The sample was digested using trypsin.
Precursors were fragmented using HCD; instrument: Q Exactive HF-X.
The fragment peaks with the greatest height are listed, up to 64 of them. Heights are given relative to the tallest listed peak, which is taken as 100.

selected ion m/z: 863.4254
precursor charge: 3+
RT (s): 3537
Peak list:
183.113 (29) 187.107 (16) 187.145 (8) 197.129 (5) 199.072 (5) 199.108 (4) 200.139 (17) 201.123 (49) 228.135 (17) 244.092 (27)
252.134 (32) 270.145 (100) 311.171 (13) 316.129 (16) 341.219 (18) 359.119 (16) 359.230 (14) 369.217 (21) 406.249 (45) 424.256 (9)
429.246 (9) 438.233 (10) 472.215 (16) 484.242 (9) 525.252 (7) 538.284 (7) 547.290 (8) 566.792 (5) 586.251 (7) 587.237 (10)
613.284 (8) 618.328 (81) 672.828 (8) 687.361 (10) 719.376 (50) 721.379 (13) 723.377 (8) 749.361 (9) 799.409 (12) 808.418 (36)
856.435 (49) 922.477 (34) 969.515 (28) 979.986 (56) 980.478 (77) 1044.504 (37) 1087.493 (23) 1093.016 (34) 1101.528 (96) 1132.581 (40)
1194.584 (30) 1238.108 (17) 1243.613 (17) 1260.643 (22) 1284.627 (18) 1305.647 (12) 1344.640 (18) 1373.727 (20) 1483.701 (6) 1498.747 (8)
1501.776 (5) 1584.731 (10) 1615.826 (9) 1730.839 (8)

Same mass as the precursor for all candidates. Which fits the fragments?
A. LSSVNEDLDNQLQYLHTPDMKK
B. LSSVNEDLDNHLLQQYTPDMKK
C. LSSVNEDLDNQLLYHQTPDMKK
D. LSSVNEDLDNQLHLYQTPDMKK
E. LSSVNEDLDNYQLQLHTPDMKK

Answer: A
Matches among the b and y ions: 21 for A, 15 for B, 18 for C, 18 for D and 17 for E.

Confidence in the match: high, 99%
Fragment matches:
- 270.145: b3-H2O
- 1101.528: y18 2+
- 618.328: y5
- 979.986: y16 2+
- 719.376: y6
- 856.435: y7
- 201.123: b2
- 406.249: y3
- 1132.581: y9
- 1044.504: y17 2+
- 808.418: y13 2+
- 922.477: y15 2+
- 1093.016: y18-NH3 2+
- 252.134: y4-H2O 2+
- 1194.584: y20 2+
- 183.113: b2-H2O
- 969.515: y8
- 244.092: internal-NE
- 1087.493: b10
- 1260.643: y10
- 369.217: b4-H2O
- 1373.727: y11
- 1243.613: y10-NH3
- 187.107: internal-SV
- 359.119: internal-NED
- 799.409: y13-H2O 2+
- 687.361: y11 2+
- 1615.826: y13
- 484.242: b5-NH3
- 1730.839: y14
- 613.284: b6-NH3
- 566.792: y9 2+
- 1501.776: y12
- 199.108: internal-TP